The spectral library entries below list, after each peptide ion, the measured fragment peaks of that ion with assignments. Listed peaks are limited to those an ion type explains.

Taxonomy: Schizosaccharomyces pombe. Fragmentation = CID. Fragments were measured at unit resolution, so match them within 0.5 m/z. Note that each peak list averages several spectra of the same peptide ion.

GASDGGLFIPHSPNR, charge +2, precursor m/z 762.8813
mz 386.30 intensity 5 y3 | mz 473.30 intensity 7 y4 | mz 540.20 intensity 4 b7-H2O | mz 598.00 intensity 11 y11^2+ | mz 610.40 intensity 2 y5
mz 687.30 intensity 7 b8-H2O | mz 689.40 intensity 6 y6-H2O | mz 699.00 intensity 3 y13^2+ | mz 705.30 intensity 4 b8 | mz 707.30 intensity 100 y6
mz 708.40 intensity 21 y6 isotope | mz 754.00 intensity 19 parent-H2O^2+ | mz 790.40 intensity 2 a9 | mz 800.40 intensity 20 b9-H2O | mz 818.40 intensity 10 b9
mz 819.50 intensity 3 b9 isotope | mz 820.40 intensity 14 y7 | mz 821.40 intensity 3 y7 isotope | mz 967.50 intensity 15 y8 | mz 968.50 intensity 5 y8 isotope
mz 1052.40 intensity 6 b11 | mz 1053.50 intensity 2 b11 isotope | mz 1139.50 intensity 6 b12 | mz 1140.50 intensity 2 b12 isotope
Estimated probability: 0.99